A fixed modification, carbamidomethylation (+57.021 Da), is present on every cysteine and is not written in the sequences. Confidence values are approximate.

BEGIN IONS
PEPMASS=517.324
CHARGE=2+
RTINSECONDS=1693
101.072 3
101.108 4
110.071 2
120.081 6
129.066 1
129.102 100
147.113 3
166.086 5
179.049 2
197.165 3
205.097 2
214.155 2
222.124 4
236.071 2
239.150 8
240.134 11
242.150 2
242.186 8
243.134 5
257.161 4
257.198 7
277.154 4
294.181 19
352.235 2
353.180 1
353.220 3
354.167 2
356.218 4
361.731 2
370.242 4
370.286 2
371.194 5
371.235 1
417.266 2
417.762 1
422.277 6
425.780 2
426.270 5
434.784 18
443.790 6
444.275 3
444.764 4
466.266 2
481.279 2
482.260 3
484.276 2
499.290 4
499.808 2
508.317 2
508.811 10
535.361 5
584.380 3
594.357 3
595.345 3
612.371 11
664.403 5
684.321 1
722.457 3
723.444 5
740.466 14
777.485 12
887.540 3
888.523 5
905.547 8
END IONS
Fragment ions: y1 at 166.09, y2 at 294.18, y3 at 422.28, y4 at 535.36, y5 at 664.40, y6 at 777.49, y7 at 905.55, b2 at 257.16, b3 at 370.24, b4 at 499.29, b5 at 612.37, b6 at 740.47, b7^2 at 434.78, y2-NH3 at 277.15, y7-H2O at 887.54, y7-NH3 at 888.52, y7-H2O^2 at 444.28, y7-NH3^2 at 444.76, b2-H2O at 239.15, b2-NH3 at 240.13, b3-H2O at 352.24, b3-NH3 at 353.22, b4-H2O at 481.28, b4-NH3 at 482.26, b5-H2O at 594.36, b5-NH3 at 595.35, b6-H2O at 722.46, b6-NH3 at 723.44, b6-H2O^2 at 361.73, b7-H2O^2 at 425.78, b7-NH3^2 at 426.27, a1 at 101.11, a5 at 584.38, p-H2O^2 at 508.32, p-NH3^2 at 508.81, internal QI-CO at 214.16, internal QI at 242.15, internal IK at 242.19, internal IE at 243.13, internal KK at 257.20, internal QIE-H2O at 353.18, internal IEI at 356.22, internal QIE at 371.19, internal QIEI at 484.28, imm(Q) at 101.07, imm(F) at 120.08
ID: KQIEIKKF - secure, 99%
PTMs: none
Theoretical neutral mass: 1032.6332 Da
Bond coverage: 7 of 7
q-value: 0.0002
Organism: Homo sapiens
Order taken from the database: none

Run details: The sample material stems from Homo sapiens. Conditions of this sample: material: prefrontal cortex, sarkosyl-insoluble filament extract; clinical group: FTLD-TDP type C; extract: sarkosyl-insoluble, chymotrypsin digest; fraction: 3. Proteolysis: chymotrypsin. The measurements used Q Exactive Plus as the mass spectrometer and HCD for fragmentation.